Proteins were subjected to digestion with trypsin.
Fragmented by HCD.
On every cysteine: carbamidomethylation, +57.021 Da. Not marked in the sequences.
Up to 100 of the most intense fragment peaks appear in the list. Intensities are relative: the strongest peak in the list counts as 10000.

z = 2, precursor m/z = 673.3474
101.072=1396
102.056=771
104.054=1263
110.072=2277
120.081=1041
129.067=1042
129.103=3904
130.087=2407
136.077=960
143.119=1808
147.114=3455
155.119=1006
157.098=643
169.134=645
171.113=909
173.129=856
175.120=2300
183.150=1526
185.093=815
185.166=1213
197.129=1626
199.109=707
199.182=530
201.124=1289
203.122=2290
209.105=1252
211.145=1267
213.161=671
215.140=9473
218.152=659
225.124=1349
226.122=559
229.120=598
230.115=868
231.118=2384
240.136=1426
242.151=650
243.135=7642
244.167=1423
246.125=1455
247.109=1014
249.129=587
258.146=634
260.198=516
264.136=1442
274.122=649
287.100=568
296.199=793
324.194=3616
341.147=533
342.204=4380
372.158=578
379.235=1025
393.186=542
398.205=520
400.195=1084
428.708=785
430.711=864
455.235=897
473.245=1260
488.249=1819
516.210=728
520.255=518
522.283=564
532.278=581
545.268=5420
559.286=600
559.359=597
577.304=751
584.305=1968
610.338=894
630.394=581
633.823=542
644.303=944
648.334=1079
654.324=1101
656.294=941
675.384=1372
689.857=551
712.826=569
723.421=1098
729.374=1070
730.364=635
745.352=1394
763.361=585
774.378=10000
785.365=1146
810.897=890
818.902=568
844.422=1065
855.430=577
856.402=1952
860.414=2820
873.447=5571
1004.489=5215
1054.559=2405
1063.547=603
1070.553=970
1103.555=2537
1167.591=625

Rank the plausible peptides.
EIVMVTQGPSER (confident)

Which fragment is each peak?
ion	m/z
immonium Q	101.072
a1	102.056
immonium M	104.054
internal PS-CO	157.098
internal VT-CO	173.129
y1	175.120
internal PS	185.093
internal IV-CO	185.166
internal VT	201.124
internal VM-CO	203.122
internal IV	213.161
a2	215.140
b2-H2O	225.124
internal TQ	230.115
internal VM	231.118
b2	243.135
b3-H2O	324.194
b3	342.204
b4-H2O	455.235
b4	473.245
y4	488.249
y5	545.268
y7	774.378
y8-H2O	855.430
y8	873.447
y9	1004.489
y10	1103.555

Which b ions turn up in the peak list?
b2, b3 and b4.

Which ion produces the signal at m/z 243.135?
The signal at m/z 243.135 corresponds to b2, namely the first 2 residues (EI), charge 1+.